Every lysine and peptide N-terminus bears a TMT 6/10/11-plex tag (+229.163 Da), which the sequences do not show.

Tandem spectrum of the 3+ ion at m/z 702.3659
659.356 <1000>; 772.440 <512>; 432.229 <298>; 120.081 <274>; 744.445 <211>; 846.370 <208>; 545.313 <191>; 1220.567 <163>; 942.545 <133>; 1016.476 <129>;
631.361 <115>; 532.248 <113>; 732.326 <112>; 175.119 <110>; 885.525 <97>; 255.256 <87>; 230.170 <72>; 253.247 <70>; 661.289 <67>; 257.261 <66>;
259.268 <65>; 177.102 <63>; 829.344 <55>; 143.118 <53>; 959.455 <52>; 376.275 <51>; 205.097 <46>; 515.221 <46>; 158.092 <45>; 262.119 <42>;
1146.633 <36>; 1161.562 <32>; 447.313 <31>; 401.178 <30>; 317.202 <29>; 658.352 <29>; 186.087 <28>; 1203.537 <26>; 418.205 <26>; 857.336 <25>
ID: SDLNLIGFGINAENNER
Confidence: 99%
PTMs: only the fixed ones | Molecular formula: C87[13C]4H146N25[15N]O31 | Calculated monoisotopic mass: 2104.0752 Da | Explained intensity: 90% | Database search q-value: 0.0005 | Termini: one end was not made by the enzyme
Fragment assignments: 659.356 [b4]; 772.440 [b5]; 432.229 [b2]; 120.081 [immonium F]; 744.445 [a5]; 846.370 [y7]; 545.313 [b3]; 1220.567 [y11]; 942.545 [b7]; 1016.476 [y9]; 631.361 [a4]; 532.248 [y4]; 732.326 [y6]; 175.119 [y1]; 885.525 [b6]; 230.170 [intact tag]; 661.289 [y5]; 177.102 [internal-GF-CO]; 829.344 [y7-NH3]; 959.455 [y8]; 205.097 [internal-GF]; 515.221 [y4-NH3]; 158.092 [y1-NH3]; 262.119 [internal-GFG]; 1146.633 [b9]; 401.178 [y3-NH3]; 317.202 [b1]; 186.087 [internal-NA]; 1203.537 [y11-NH3]; 418.205 [y3]

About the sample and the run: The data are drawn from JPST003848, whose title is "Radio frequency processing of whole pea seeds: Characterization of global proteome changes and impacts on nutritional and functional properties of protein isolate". Taxonomy: Lathyrus oleraceus subsp. oleraceus. Sample conditions: material: seed protein isolate. Peptides were produced with trypsin as the protease. Instrument used: Q Exactive.